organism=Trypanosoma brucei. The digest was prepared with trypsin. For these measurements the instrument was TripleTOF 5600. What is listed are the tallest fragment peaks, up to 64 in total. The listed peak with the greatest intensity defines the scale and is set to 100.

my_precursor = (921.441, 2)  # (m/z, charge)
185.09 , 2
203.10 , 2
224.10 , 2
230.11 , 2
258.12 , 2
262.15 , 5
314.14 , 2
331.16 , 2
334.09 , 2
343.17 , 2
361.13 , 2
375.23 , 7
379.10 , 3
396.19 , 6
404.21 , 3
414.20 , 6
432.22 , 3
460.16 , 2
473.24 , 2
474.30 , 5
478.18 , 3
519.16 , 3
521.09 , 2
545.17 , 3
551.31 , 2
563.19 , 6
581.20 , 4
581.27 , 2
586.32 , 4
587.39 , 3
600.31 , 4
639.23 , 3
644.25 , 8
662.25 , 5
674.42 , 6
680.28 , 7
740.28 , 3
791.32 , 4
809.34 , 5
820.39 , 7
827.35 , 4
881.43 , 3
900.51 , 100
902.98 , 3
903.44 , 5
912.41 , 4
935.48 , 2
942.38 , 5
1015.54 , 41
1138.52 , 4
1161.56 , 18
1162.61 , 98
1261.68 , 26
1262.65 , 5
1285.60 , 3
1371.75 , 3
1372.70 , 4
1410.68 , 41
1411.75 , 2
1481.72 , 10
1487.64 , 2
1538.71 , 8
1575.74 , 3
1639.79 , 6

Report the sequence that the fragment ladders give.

Neutral mass 1840.867 Da (precursor m/z 921.441, 2+).

For the y series, read from the C-terminus and start from water plus a proton (19.018):
y2 262.15: +243.13 = tentatively D + K, or R + S, order unknown
y3 375.23: +113.08 = L/I
y4 474.30: +99.07 = V
y5 587.39: +113.09 = L/I
y6 674.42: +87.03 = S
y8 900.51: +226.09 = tentatively E + P, order unknown
y9 1015.54: +115.03 = D
y10 1162.61: +147.07 = F
y11 1261.68: +99.07 = V
y12 1410.68: +149.00 = C(+45.99)
y13 1481.72: +71.04 = A
y15 1639.79: +158.07 = tentatively A + S, or G + T, order unknown
MH+ minus the last y ion: 202.08 = tentatively A + M, or T + T, order unknown

b ions, from the N-terminus, starting at a proton (1.007):
b2 203.10: +202.09 = tentatively A + M, or T + T, order unknown
b(n) 432.22: +229.12 = tentatively Q + T, order unknown
b(n) 581.20: +148.98 = C(+45.99)
b(n) 680.28: +99.08 = V
b(n) 827.35: +147.07 = F
b(n) 942.38: +115.03 = D

Combined: (202.09 Da)(158.07 Da)AC(+45.99)VFD(226.09 Da)SLVL(243.13 Da). These steps give only the mass of each gap. Leu and Ile weigh the same, so both are written L.

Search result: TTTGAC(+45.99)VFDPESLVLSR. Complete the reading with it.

TT weighs 202.095, for the gap of 202.09.
TG weighs 158.069, for the gap of 158.07.
PE weighs 226.095, for the gap of 226.09.
SR weighs 243.133, for the gap of 243.13.
Total: 1840.870 Da calculated, 1840.867 Da from the precursor.

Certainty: near certain
Matched peaks:
ion	m/z
y2	262.15
y3	375.23
y4	474.30
y5	587.39
y6	674.42
y8	900.51
y9	1015.54
y10	1162.61
y11	1261.68
y12	1410.68
y13	1481.72
y14	1538.71
y15	1639.79
y15^2	820.39
b2	203.10
b5	432.22
b6	581.20
b7	680.28
b8	827.35
b9	942.38
b2-H2O	185.09
b4-H2O	343.17
b5-H2O	414.20
b6-H2O	563.19
b7-H2O	662.25
b8-H2O	809.34
a5	404.21
precursor-H2O^2	912.41
internal TGA	230.11
internal TTGA	331.16
internal TGAC(+45.99)	379.10